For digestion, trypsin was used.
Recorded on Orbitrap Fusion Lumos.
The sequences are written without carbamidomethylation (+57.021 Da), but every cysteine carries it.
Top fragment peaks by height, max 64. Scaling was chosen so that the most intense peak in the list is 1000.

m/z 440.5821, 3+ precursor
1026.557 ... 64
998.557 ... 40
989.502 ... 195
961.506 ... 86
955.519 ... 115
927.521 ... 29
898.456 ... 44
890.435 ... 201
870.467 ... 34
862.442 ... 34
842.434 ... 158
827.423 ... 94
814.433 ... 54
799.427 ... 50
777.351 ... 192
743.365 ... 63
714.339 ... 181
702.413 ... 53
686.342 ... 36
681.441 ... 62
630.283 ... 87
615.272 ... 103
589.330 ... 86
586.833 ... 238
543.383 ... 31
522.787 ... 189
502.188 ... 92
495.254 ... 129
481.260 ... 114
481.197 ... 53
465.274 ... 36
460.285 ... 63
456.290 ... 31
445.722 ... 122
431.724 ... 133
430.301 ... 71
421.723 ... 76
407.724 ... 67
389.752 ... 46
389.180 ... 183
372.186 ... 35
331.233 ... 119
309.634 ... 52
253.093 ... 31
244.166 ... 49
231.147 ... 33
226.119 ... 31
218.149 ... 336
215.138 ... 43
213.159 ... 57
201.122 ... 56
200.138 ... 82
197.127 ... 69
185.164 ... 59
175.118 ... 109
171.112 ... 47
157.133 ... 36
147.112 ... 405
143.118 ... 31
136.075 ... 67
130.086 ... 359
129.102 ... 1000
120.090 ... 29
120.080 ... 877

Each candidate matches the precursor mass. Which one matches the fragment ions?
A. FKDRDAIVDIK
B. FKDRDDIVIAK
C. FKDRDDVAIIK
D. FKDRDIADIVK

Choice B (FKDRDDIVIAK).

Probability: 99%
Peak annotations: 120.080 is Imm-F, 129.102 is y1-H2O, 130.086 is y1-NH3, 147.112 is y1, 185.164 is IV-CO internal, 200.138 is y2-H2O, 201.122 is y2-NH3, 213.159 is IV internal, 218.149 is y2, 331.233 is y3, 389.180 is b6++, 430.301 is y4, 445.722 is b7++, 465.274 is y8++, 495.254 is b8++, 502.188 is DRDD internal, 522.787 is y9++, 543.383 is y5, 586.833 is y10++, 777.351 is b6, 862.442 is a7, 890.435 is b7, 961.506 is a8, 989.502 is b8, 1026.557 is y9-H2O